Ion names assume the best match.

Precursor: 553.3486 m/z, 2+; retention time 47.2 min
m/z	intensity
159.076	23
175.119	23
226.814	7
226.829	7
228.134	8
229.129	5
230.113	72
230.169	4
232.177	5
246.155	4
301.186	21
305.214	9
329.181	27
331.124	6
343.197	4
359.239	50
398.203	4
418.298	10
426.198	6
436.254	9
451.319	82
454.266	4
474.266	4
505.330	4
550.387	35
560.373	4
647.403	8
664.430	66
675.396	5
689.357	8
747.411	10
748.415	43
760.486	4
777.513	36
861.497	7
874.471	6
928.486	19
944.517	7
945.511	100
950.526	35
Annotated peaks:
451.319	y1
550.387	y2
664.430	y3
777.513	y4
159.076	b2
230.113	b3
329.181	b4
647.403	y3-NH3
760.486	y4-NH3
301.186	a4
228.134	int(IN)
305.214	cleaved tag
Best hit: TGAVINVK[TMTpro] [0.99]
Chemical formula: C43[13C]7H89N11[15N]2O14
Theoretical neutral mass: 1104.6827 Da
Intensity explained: 49%
Backbone bonds with an ion: 6 of 7
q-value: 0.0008
Protein: 2-dehydro-3-deoxyphosphooctonate aldolase (kdsA, P61653)

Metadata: Protease: trypsin. Source instrument: Orbitrap Fusion Lumos.